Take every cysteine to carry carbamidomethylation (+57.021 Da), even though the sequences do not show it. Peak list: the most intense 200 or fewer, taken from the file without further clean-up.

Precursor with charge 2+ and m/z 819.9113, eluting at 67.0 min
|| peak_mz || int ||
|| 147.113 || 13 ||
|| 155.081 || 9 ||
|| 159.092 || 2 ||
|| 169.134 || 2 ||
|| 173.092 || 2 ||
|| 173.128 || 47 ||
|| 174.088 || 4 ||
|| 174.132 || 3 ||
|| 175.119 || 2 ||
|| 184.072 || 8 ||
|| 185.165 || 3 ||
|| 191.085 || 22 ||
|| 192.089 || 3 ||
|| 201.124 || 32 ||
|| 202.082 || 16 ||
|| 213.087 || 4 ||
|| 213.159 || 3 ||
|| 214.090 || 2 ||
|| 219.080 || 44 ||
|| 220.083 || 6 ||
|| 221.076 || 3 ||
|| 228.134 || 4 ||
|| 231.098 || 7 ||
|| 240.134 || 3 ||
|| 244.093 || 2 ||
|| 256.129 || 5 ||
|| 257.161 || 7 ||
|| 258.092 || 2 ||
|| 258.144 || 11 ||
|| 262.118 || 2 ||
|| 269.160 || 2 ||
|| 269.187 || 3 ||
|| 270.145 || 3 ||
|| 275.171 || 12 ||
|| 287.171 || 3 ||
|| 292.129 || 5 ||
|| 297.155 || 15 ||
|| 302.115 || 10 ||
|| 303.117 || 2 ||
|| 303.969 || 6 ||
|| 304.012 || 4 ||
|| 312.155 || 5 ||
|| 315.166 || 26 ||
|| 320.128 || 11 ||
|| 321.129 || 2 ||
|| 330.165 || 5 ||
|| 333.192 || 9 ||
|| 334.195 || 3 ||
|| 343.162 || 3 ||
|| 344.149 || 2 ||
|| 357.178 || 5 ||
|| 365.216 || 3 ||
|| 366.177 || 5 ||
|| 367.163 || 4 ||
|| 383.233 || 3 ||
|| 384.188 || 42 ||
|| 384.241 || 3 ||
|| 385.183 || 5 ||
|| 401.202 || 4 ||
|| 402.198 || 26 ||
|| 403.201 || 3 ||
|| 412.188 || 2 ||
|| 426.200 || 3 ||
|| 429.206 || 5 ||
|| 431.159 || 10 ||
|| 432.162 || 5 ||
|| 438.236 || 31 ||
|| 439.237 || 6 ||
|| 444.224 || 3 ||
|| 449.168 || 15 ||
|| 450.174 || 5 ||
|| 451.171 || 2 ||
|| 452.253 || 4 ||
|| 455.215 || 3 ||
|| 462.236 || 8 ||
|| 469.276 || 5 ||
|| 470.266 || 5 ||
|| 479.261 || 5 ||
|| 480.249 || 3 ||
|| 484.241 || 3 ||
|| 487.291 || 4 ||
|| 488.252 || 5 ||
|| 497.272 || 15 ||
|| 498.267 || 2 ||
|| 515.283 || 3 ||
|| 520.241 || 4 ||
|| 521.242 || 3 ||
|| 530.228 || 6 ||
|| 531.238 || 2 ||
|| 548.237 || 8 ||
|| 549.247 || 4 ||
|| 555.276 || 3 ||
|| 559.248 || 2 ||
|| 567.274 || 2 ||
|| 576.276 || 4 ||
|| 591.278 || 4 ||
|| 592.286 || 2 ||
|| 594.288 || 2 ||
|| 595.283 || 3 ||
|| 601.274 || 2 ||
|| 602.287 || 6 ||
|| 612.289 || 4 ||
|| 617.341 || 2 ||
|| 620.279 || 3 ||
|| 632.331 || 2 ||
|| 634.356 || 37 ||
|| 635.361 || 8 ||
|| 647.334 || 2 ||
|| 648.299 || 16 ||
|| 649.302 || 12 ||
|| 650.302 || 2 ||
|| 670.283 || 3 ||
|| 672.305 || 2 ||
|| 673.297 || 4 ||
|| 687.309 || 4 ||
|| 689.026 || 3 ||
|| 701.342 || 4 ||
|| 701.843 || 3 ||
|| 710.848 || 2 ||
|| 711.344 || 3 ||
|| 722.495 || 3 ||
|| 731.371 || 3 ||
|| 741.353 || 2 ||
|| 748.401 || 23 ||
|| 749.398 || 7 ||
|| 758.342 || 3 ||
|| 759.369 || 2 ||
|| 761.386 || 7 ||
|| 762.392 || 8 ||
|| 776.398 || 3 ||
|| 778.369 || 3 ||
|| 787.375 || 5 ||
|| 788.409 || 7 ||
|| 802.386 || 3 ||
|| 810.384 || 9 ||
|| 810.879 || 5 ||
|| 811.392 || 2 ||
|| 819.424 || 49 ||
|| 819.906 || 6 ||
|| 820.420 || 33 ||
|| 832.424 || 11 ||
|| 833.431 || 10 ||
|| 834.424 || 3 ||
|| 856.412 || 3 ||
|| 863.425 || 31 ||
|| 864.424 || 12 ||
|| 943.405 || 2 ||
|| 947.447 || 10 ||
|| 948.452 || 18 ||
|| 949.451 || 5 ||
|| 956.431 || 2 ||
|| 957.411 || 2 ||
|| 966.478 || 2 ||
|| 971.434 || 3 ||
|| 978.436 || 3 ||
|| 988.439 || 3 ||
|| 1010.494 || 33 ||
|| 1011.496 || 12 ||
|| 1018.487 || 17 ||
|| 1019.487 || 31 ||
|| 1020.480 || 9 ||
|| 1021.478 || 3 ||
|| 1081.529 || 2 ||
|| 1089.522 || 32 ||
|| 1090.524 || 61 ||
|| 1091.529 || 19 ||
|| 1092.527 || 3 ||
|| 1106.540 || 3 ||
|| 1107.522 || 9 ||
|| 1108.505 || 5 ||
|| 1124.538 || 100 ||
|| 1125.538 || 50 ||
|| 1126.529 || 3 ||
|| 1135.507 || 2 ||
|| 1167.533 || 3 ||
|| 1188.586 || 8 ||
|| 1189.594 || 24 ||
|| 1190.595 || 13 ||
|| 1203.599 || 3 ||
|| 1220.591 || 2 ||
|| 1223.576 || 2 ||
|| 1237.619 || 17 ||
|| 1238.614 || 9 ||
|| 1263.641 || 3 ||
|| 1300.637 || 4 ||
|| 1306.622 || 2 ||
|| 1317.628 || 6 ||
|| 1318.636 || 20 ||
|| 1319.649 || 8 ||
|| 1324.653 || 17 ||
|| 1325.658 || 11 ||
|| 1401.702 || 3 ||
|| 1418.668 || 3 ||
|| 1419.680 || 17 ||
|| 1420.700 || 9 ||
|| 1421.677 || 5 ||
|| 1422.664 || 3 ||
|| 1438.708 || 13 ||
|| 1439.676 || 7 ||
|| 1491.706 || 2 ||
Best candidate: SINSINFDNPVYQK
Certainty: near certain, 99%
Lower-ranked matches: none found
Modified residues: none
Calculated monoisotopic mass: 1637.8049 Da
Error: +1.9 ppm
Intensity explained: 43%
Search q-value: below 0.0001
Species: Bos taurus
Precursor neutral mass: 1637.808 Da
Fragment matches: 147.113 = y1, 275.171 = y2, 438.236 = y3, 634.356 = y5, 748.401 = y6, 863.425 = y7, 1010.494 = y8, 1124.538 = y9, 1237.619 = y10, 1324.653 = y11, 1438.708 = y12, 201.124 = b2, 315.166 = b3, 402.198 = b4, 515.283 = b5, 776.398 = b7, 257.161 = y2-H2O, 258.144 = y2-NH3, 731.371 = y6-NH3, 1220.591 = y10-NH3, 1421.677 = y12-NH3, 710.848 = y12-H2O++, 711.344 = y12-NH3++, 297.155 = b3-H2O, 384.188 = b4-H2O, 497.272 = b5-H2O, 759.369 = b7-NH3, 988.439 = b9-NH3, 173.128 = a2, 287.171 = a3, 487.291 = a5, 819.906 = p++, 174.088 = int. NS-CO, 184.072 = int. NS-H2O, 202.082 = int. NS, 228.134 = int. IN, 262.118 = int. NF, 292.129 = int. YQ, 426.200 = int. DNPV, 429.206 = int. NSIN, 488.252 = int. PVYQ, 174.132 = a2 iso1, 403.201 = b4 iso1, 439.237 = y3 iso1, 635.361 = y5 iso1, 864.424 = y7 iso1, 1011.496 = y8 iso1, 1125.538 = y9 iso1, 1238.614 = y10 iso1, 1325.658 = y11 iso1
Another precursor seems to contribute: M(ox)ATEVAADALGEEWK (2+, m/z 818.88): 219.080 = b2, 320.128 = b3, 333.192 = y2, 449.168 = b4, 462.236 = y3, 548.237 = b5, 591.278 = y4, 648.299 = y5, 761.386 = y6, 832.424 = y7, 947.447 = y8, 1018.487 = y9, 1089.522 = y10, 1188.586 = y11, 1317.628 = y12

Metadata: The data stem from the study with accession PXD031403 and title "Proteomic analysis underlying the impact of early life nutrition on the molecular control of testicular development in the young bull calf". This one is from Bos taurus. Experimental condition: material: testes parenchyma. Enzyme used for proteolysis: trypsin. MS instrument: Q Exactive | fragmentation: HCD.